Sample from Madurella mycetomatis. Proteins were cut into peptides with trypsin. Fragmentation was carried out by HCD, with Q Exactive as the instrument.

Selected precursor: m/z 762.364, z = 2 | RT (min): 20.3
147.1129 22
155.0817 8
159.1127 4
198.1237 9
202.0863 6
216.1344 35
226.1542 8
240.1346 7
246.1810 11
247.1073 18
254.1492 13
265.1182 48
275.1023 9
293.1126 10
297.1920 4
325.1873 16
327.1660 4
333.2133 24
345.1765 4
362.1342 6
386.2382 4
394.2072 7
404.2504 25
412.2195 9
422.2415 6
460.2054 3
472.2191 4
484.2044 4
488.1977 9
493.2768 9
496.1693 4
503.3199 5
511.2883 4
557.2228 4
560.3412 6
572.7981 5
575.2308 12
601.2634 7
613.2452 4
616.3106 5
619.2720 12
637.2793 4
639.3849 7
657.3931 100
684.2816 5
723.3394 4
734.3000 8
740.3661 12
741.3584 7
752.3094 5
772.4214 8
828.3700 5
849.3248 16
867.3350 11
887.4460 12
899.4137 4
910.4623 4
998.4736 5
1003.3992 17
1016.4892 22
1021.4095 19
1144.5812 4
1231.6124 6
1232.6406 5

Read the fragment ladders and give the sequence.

With a charge of 2+, the precursor at m/z 762.364 amounts to 1522.713 Da as a neutral molecule.

Start at 19.018 (water plus a proton) and follow the y series from the C-terminus:
y1 147.1129: +128.0951 = K
y2 246.1810: +99.0681 = V
y3 333.2133: +87.0323 = S
y4 404.2504: +71.0371 = A
y5 503.3199: +99.0695 = V
y6 560.3412: +57.0213 = G
y7 657.3931: +97.0519 = P
y8 772.4214: +115.0283 = D
y9 887.4460: +115.0246 = D
y10 1016.4892: +129.0432 = E
y11 1144.5812: +128.0920 = K
y12 1231.6124: +87.0312 = S
Subtracting the last y ion from MH+: 292.11 = perhaps E + Y (order unknown)

b ions read from the N-terminal end; the starting point is a proton (1.007):
b2 293.1126: +292.1053 = perhaps E + Y (order unknown)
b 637.2793: +344.1667 = an open gap
b 752.3094: +115.0301 = D
b 867.3350: +115.0256 = D
b 1021.4095: +154.0745 = perhaps G + P (order unknown)

The steps fix <292.1053>SKEDDPGVASVK, where a mass stands for residues that they leave open.

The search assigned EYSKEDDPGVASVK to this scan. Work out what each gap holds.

EY weighs 292.106, for the gap of 292.1053.
Whole peptide: calculated 1522.715 Da, measured 1522.713.

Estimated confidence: very strong
Peak identities:
147.1129	y1
155.0817	internal PG
198.1237	internal SK-H2O
216.1344	internal SK
246.1810	y2
254.1492	internal PGV
265.1182	a2
275.1023	b2-H2O
293.1126	b2
325.1873	internal PGVA
327.1660	internal SKE-H2O
333.2133	y3
345.1765	internal SKE
362.1342	b3-H2O
386.2382	y4-H2O
404.2504	y4
412.2195	internal PGVAS
460.2054	internal SKED
488.1977	internal KEDD
503.3199	y5
511.2883	internal PGVASV
560.3412	y6
572.7981	y11++
616.3106	y12++
619.2720	b5-H2O
637.2793	b5
639.3849	y7-H2O
657.3931	y7
734.3000	b6-H2O
752.3094	b6
772.4214	y8
849.3248	b7-H2O
867.3350	b7
887.4460	y9
998.4736	y10-H2O
1003.3992	b9-H2O
1016.4892	y10
1021.4095	b9
1144.5812	y11
1231.6124	y12